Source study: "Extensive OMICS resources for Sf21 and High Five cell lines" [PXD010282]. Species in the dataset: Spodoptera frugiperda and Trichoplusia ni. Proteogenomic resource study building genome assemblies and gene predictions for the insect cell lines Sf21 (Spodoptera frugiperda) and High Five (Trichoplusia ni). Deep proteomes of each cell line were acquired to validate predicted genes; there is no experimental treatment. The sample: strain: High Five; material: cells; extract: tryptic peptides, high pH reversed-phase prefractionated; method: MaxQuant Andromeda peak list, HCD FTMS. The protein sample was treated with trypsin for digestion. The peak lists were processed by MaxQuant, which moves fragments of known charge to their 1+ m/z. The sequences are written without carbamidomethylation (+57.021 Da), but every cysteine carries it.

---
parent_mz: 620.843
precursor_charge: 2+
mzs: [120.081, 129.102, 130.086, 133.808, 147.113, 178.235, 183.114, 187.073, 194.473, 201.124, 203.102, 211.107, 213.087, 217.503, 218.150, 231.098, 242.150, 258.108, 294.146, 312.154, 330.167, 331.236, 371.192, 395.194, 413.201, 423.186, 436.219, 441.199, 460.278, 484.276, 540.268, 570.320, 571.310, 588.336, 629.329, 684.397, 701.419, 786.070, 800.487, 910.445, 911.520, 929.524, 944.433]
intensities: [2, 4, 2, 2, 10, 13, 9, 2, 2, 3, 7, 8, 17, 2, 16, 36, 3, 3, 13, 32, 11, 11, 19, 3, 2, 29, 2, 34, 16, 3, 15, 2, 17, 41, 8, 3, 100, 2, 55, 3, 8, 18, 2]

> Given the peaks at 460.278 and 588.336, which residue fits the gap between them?
They sit 128.058 apart, and that matches glutamine (Q) (residue mass 128.059).

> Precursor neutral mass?
The calculation (m/z − 1.00728) × 2 returns 1239.671 Da.

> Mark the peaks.
- y1, 147.113
- y2, 218.150
- y3, 331.236
- y4, 460.278
- y5, 588.336
- y6, 701.419
- y7, 800.487
- y8, 929.524
- b2, 211.107
- b3, 312.154
- b4, 441.199
- b5, 540.268
- b8, 910.445
- y1-H2O, 129.102
- y1-NH3, 130.086
- y2-NH3, 201.124
- y5-H2O, 570.320
- y5-NH3, 571.310
- y6-NH3, 684.397
- y8-H2O, 911.520
- b3-H2O, 294.146
- b4-H2O, 423.186
- a2, 183.114
- a4, 413.201
- int(TE-CO), 203.102
- int(TE-H2O), 213.087
- int(TE), 231.098
- int(LQ), 242.150
- int(QE), 258.108
- int(VTE), 330.167
- int(LQE), 371.192
- int(LQEL), 484.276

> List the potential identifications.
(pyro)-QVTEVLQELAK (99%)